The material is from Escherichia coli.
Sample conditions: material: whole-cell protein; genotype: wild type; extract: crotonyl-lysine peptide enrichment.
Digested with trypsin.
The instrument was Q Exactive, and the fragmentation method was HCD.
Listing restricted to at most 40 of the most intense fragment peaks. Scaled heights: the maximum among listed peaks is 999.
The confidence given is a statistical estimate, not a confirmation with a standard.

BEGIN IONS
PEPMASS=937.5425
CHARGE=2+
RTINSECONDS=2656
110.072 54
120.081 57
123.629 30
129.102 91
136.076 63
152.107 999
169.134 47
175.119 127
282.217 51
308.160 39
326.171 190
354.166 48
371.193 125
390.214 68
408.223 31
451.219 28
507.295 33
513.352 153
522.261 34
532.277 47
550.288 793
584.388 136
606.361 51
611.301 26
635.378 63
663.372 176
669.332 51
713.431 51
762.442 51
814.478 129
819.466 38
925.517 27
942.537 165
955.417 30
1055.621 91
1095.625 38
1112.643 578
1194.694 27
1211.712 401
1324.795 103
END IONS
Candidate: [-17.0265]-QLEK[+68.0262]IVGLQTEAPLKR
Match confidence: confident
Not ruled out: none
Formula: C85H144N22O25
Mass error: +1.7 ppm
Explained intensity: 65%
Source protein: Formate acetyltransferase 1 (pflB, P09373)
Position in protein: 93-108
Observed mass: 1873.070 Da
Stretches of unproven order: Q1-E3, P13-K15
Fragment annotation:
mz,ion
175.119,y1
326.171,a3
354.166,b3
513.352,y4
532.277,b4-H2O
550.288,b4
584.388,y5
606.361,y11^2
635.378,a5
663.372,b5
713.431,y6
762.442,b6
814.478,y7
819.466,b7
925.517,y8-NH3
942.537,y8
1055.621,y9
1095.625,y10-NH3
1112.643,y10
1194.694,y11-NH3
1211.712,y11
1324.795,y12